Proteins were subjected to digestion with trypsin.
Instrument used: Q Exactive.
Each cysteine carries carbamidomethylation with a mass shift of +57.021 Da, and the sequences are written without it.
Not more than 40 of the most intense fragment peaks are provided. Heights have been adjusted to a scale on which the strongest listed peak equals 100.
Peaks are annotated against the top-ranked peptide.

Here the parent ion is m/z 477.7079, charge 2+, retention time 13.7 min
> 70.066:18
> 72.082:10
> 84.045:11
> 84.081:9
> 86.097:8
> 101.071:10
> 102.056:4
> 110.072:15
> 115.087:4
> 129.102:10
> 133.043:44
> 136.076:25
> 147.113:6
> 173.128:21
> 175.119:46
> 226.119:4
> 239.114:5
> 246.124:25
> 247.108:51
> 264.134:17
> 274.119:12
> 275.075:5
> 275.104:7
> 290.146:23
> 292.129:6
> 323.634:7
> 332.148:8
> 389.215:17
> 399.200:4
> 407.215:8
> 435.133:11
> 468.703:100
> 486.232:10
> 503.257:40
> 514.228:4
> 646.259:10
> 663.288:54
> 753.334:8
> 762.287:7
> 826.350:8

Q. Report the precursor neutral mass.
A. Subtract 1.00728 from the m/z and multiply the result by 2: 953.401 Da.

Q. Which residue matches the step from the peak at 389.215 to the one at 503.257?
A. Here the gap is 114.042, a match for asparagine (N) with its residue mass of 114.043.

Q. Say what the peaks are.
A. 175.119 is y1; 290.146 is y2; 389.215 is y3; 503.257 is y4; 663.288 is y5; 332.148 is y5^2; 826.350 is y6; 292.129 is b2; 486.232 is y4-NH3; 646.259 is y5-NH3; 323.634 is y5-NH3^2; 274.119 is b2-H2O; 275.104 is b2-NH3; 435.133 is b3-NH3; 762.287 is b6-H2O; 101.071 is a1; 264.134 is a2; 468.703 is precursor-H2O^2; 72.082 is Imm-V; 84.045 is Imm-Q-NH3; 133.043 is Imm-C(cam); 136.076 is Imm-Y

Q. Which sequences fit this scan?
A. QYCNVDR
Posterior probability: 0.99
Could also be: none close